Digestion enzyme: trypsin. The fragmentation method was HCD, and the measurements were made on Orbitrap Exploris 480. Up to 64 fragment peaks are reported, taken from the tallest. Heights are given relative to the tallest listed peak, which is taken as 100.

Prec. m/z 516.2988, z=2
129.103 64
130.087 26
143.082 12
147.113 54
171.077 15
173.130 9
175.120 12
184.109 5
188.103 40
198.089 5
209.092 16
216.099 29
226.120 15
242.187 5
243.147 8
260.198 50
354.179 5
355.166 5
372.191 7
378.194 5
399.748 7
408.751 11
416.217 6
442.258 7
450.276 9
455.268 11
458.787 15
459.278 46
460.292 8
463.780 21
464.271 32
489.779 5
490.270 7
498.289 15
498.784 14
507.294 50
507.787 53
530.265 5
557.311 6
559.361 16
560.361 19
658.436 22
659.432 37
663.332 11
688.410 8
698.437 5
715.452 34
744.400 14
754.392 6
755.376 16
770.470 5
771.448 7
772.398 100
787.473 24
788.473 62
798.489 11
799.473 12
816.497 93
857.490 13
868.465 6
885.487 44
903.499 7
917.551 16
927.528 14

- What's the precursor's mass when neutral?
  M = (m/z − 1.00728) × 2 = 1030.583 Da.

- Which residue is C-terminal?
  Lysine (K).

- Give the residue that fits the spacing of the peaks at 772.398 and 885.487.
  The step is 113.089; leucine or isoleucine (L/I) has residue mass 113.084 and matches it.

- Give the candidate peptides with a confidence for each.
  NTTGRLELK, 99%

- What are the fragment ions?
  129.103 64 y1-H2O
130.087 26 y1-NH3
143.082 12 unknown
147.113 54 y1
171.077 15 unknown
173.130 9 unknown
175.120 12 unknown
184.109 5 unknown
188.103 40 a2
198.089 5 b2-H2O
209.092 16 unknown
216.099 29 b2
226.120 15 unknown
242.187 5 y2-H2O
243.147 8 unknown
260.198 50 y2
354.179 5 unknown
355.166 5 unknown
372.191 7 unknown
378.194 5 b7-NH3^2+
399.748 7 y7-H2O^2+
408.751 11 y7^2+
416.217 6 unknown
442.258 7 unknown
450.276 9 y8-H2O^2+
455.268 11 unknown
458.787 15 unknown
459.278 46 y8^2+
460.292 8 unknown
463.780 21 unknown
464.271 32 unknown
489.779 5 unknown
490.270 7 unknown
498.289 15 unknown
498.784 14 unknown
507.294 50 parent-H2O^2+
507.787 53 parent-NH3^2+
530.265 5 b5
557.311 6 unknown
559.361 16 unknown
560.361 19 unknown
658.436 22 y5
659.432 37 unknown
663.332 11 unknown
688.410 8 unknown
698.437 5 unknown
715.452 34 y6
744.400 14 a7
754.392 6 b7-H2O
755.376 16 b7-NH3
770.470 5 unknown
771.448 7 unknown
772.398 100 b7
787.473 24 unknown
788.473 62 unknown
798.489 11 y7-H2O
799.473 12 y7-NH3
816.497 93 y7
857.490 13 a8
868.465 6 b8-NH3
885.487 44 b8
903.499 7 unknown
917.551 16 y8
927.528 14 unknown
Likely also present: NKEVVTALR, 2+, precursor 515.31. Ions: 175.120 (y1), 243.147 (b2), 372.191 (b3), 460.292 (y4), 559.361 (y5), 787.473 (y7)